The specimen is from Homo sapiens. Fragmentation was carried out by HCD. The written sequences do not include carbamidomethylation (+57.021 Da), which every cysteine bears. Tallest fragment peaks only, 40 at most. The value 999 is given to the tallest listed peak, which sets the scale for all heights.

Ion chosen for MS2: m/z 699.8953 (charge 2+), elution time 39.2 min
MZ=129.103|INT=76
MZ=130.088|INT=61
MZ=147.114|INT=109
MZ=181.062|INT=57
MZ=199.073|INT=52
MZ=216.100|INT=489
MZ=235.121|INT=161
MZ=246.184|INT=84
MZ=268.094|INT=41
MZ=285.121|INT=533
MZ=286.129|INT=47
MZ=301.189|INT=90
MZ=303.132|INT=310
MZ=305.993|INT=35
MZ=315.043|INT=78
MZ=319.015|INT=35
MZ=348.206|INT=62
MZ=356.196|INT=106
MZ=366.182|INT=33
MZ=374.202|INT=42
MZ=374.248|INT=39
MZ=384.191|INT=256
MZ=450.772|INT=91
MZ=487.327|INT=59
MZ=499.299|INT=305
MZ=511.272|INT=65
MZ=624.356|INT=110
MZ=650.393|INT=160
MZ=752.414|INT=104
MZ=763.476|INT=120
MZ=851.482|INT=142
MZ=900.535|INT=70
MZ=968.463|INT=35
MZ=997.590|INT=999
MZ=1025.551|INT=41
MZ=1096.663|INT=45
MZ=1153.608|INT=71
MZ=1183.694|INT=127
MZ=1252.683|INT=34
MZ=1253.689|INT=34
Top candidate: SQSVPHIYIQVK
Reliability: firm, 99%
Mods: none; Chemical formula: C64H103N17O18; Precursor error: +6.7 ppm; Intensity explained: 86%; Cleavages seen: 10 of 11; From protein: Exocyst complex component 6 (EXOC6, Q8TAG9); Order not shown by the fragments: S1-Q2
Assignments:
MZ=129.103|INT=76 [y(1)-H2O+]
MZ=130.088|INT=61 [y(1)-NH3+]
MZ=147.114|INT=109 [y(1)+]
MZ=181.062|INT=57 [none]
MZ=199.073|INT=52 [b(2)-NH3+]
MZ=216.100|INT=489 [b(2)+]
MZ=235.121|INT=161 [PH internal]
MZ=246.184|INT=84 [y(2)+]
MZ=268.094|INT=41 [none]
MZ=285.121|INT=533 [b(3)-H2O+]
MZ=286.129|INT=47 [none]
MZ=301.189|INT=90 [none]
MZ=303.132|INT=310 [b(3)+]
MZ=305.993|INT=35 [none]
MZ=315.043|INT=78 [none]
MZ=319.015|INT=35 [none]
MZ=348.206|INT=62 [PHI internal]
MZ=356.196|INT=106 [none]
MZ=366.182|INT=33 [none]
MZ=374.202|INT=42 [none]
MZ=374.248|INT=39 [none]
MZ=384.191|INT=256 [b(4)-H2O+]
MZ=450.772|INT=91 [y(7)++]
MZ=487.327|INT=59 [y(4)+]
MZ=499.299|INT=305 [y(8)++]
MZ=511.272|INT=65 [PHIY internal]
MZ=624.356|INT=110 [PHIYI internal]
MZ=650.393|INT=160 [y(5)+]
MZ=752.414|INT=104 [PHIYIQ internal]
MZ=763.476|INT=120 [y(6)+]
MZ=851.482|INT=142 [none]
MZ=900.535|INT=70 [y(7)+]
MZ=968.463|INT=35 [none]
MZ=997.590|INT=999 [y(8)+]
MZ=1025.551|INT=41 [b(9)+]
MZ=1096.663|INT=45 [y(9)+]
MZ=1153.608|INT=71 [b(10)+]
MZ=1183.694|INT=127 [y(10)+]
MZ=1252.683|INT=34 [b(11)+]
MZ=1253.689|INT=34 [b(11)+ 13C]